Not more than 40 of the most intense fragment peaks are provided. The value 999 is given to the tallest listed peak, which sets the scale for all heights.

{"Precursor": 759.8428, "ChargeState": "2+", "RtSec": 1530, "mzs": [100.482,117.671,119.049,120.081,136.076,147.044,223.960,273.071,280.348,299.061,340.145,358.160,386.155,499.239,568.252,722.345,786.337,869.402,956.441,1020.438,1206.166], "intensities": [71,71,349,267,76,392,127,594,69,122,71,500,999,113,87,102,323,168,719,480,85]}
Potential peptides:
#1 (+27.99)-DELISFFTEM(+15.99)SR (40%)
#2 something else (60%)
Ions assigned: Imm-F 120.081; b2 273.071; a3 358.160; b3 386.155; b4 499.239; y6-64 722.345; y6 786.337; y8-64 956.441; y8 1020.438

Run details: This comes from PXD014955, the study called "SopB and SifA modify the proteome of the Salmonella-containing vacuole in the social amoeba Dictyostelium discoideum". The study covers Dictyostelium discoideum and Salmonella enterica subsp. enterica serovar Typhimurium str. 14028S. The sample: fraction: gel slice 7. Peptides were produced with trypsin as the protease. Instrument and fragmentation method: Q Exactive, HCD.